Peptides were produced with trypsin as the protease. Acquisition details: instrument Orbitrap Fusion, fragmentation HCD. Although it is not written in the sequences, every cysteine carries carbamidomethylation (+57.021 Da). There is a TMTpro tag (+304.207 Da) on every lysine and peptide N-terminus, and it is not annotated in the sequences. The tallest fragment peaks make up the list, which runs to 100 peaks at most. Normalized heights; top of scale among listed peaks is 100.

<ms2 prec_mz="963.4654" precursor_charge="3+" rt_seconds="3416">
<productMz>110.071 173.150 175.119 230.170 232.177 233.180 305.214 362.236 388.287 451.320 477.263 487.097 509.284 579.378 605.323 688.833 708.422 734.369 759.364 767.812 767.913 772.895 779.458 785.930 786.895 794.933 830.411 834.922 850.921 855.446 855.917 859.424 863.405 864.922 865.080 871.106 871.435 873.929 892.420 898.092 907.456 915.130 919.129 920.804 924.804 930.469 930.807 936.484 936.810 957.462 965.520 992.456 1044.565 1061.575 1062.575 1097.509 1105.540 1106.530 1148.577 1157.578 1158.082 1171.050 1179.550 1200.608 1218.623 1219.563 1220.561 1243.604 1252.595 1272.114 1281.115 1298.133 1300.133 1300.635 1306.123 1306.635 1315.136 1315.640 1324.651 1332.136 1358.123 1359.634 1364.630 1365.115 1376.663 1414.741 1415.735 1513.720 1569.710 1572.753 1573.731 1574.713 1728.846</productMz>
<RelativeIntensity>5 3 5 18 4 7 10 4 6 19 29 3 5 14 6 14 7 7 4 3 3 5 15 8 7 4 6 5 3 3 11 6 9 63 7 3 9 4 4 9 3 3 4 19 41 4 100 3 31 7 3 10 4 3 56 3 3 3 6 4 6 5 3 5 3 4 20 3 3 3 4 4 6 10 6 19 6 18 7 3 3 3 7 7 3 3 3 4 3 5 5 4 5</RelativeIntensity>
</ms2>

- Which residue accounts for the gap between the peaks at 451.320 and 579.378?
  The gap equals 128.058 and corresponds to glutamine (Q), which has a residue mass of 128.059.

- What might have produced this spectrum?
  GDQEEELDRPVSS(ph)PGEAEQK (confidence 98%)

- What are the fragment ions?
  - 930.81: prec-H3PO4+++
- 864.92: b13-H3PO4++
- 1062.58: y7
- 477.26: b2
- 1220.56: b8
- 451.32: y1
- 779.46: y4
- 579.38: y2
- 688.83: b9++
- 305.21: tag ion
- 992.46: b6
- 863.41: b5
- 785.93: y12-H3PO4++
- 708.42: y3
- 734.37: b4
- 786.90: b11++
- 957.46: prec-H2O+++
- 1158.08: y18-H3PO4++ iso1
- 830.41: b12++
- 605.32: b3
- 1728.85: b13-H3PO4
- 834.92: y12++
- 1157.58: y18-H3PO4++
- 362.24: b1
- 1044.57: y7-H2O
- 1218.62: y9-H3PO4
- 1106.53: b18-H3PO4++
- 1376.66: b9
- 1359.63: b9-NH3
- 965.52: y6
- 1105.54: b7
- 1415.74: y11-H3PO4 iso1
- 1414.74: y11-H3PO4

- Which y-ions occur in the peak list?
  y1, y2, y3, y4, y6, y7 and y12.

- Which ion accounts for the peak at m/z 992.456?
  Identity of m/z 992.456: b6 - the first 6 residues (GDQEEE), charge 1+.

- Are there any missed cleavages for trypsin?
  None were missed.

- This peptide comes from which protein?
  Zinc finger ZZ-type and EF-hand domain-containing protein 1 (Zzef1, Q5SSH7), residues 2395 to 2414.